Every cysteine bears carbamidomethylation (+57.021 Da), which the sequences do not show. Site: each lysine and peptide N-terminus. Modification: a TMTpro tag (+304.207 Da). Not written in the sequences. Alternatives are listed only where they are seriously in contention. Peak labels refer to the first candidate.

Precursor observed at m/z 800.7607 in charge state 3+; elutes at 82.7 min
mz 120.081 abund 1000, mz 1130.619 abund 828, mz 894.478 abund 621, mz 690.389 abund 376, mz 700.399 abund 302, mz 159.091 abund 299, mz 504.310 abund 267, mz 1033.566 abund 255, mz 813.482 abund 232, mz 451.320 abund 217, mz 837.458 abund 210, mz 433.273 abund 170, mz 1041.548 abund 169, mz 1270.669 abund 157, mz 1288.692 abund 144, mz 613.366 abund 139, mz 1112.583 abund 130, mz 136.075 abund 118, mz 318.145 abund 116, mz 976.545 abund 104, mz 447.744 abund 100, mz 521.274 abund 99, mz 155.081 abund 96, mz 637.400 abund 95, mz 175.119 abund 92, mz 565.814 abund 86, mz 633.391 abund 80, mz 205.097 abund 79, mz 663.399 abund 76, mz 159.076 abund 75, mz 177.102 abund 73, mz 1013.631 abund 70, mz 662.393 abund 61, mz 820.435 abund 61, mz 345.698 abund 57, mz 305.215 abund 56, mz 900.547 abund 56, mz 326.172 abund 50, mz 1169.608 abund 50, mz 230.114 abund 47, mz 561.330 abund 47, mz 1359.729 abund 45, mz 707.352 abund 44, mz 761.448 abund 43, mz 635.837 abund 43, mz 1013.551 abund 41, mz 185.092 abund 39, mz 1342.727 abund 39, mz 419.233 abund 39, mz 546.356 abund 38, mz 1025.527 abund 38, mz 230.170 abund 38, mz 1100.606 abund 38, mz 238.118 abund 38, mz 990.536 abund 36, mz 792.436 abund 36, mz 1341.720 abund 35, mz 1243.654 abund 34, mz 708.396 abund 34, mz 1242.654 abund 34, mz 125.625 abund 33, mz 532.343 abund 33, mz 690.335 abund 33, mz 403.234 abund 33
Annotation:
- 175.119: y1 +R
- 613.366: y5
- 700.399: y6 +S
- 813.482: y7 +L
- 976.545: y8 +Y
- 1033.566: y9 +G
- 1130.619: y10 +P
- 565.814: y10^2
- 1288.692: y12 +GT
- 1359.729: y13 +A
- 433.273: b1 +Q
- 504.310: b2 +A
- 690.389: b3 +W
- 837.458: b4 +F
- 894.478: b5 +G
- 1041.548: b6 +F
- 1112.583: b7 +A
- 1169.608: b8 +G
- 635.837: y12-H2O^2
- 1341.720: y13-H2O
- 820.435: b4-NH3
- 662.393: a3
- 1013.551: a6
- 155.081: internal PG
- 159.076: internal GT
- 177.102: internal FG-CO
- 185.092: internal SP
- 205.097: internal FG
- 230.114: internal AGT
- 318.145: internal PGY
- 326.172: internal PEV
- 120.081: immonium F
- 136.075: immonium Y
- 159.091: immonium W
- 305.215: whole tag
- 1342.727: y13-H2O 13C
Matches:
* QAWFGFAGTPGYLSPEVLR (99%)
Calculated monoisotopic mass: 2399.2599 Da; Precursor mass error: +0.2 ppm; Intensity explained: 80%; Cleavages seen: 15 of 18; Measured neutral mass: 2399.260 Da; Termini: one end was not made by the enzyme

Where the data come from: The sample was obtained from Mus musculus. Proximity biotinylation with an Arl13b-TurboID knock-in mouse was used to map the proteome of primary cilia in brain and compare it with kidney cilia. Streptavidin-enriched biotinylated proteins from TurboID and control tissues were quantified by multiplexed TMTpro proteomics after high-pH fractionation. The sample: extract: streptavidin-enriched biotinylated proteins; fraction: fraction 11. The proteins were cleaved with trypsin. Fragmentation technique: HCD.